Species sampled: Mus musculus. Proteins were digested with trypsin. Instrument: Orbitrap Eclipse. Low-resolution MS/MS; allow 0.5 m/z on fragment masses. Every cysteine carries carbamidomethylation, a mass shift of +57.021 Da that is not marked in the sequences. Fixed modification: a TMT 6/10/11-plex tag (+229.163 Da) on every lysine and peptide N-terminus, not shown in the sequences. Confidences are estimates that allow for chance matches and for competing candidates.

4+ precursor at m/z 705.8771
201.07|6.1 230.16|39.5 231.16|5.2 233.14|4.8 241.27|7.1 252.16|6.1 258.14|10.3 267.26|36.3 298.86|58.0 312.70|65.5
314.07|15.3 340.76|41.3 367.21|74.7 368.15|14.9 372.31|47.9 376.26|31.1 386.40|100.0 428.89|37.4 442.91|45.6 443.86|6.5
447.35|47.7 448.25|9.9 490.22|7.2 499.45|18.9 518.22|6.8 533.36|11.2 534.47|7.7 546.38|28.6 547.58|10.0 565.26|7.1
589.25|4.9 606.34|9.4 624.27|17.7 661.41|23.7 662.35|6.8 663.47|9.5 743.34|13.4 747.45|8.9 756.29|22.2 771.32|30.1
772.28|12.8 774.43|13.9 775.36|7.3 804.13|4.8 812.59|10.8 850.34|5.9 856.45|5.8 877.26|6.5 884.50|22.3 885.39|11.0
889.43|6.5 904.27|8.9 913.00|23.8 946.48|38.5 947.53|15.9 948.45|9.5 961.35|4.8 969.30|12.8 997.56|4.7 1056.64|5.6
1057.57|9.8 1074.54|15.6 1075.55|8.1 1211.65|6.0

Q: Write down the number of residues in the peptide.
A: Number of residues: 21.

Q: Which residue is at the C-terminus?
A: Lysine, i.e. K.

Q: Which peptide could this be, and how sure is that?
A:
  HPCFIIAEIGQNHQGDIDVAK (99%)

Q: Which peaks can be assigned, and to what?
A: 312.70 = b3 2+, 367.21 = b1, 368.15 = b1 iso1, 376.26 = y1, 386.40 = b4 2+, 442.91 = b5 2+ or y10 3+, 447.35 = y2, 448.25 = y2 iso1, 499.45 = b6 2+, 546.38 = y3, 606.34 = y9 2+ or b3-H2O, 624.27 = b3, 661.41 = y4, 662.35 = y4 iso1, 663.47 = y10 2+, 743.34 = a4, 756.29 = y12 2+, 771.32 = b4, 772.28 = b4 iso1, 774.43 = y5, 775.36 = y5 iso1, 812.59 = y13 2+, 856.45 = a5, 884.50 = b5, 885.39 = b5 iso1, 889.43 = y6, 946.48 = y7, 947.53 = y7 iso1, 969.30 = y16 2+, 997.56 = b6, 1056.64 = y8-H2O, 1057.57 = y8-NH3, 1074.54 = y8, 1075.55 = y8 iso1, 1211.65 = y9

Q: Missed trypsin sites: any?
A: There are none.

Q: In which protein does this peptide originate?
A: N-acetylneuraminate-9-phosphate synthase (Nans, Q99J77), residues 17 to 37.

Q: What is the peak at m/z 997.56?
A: m/z: 997.56 | Ion: b6 | Description: the first 6 residues (HPCFII), charge 1+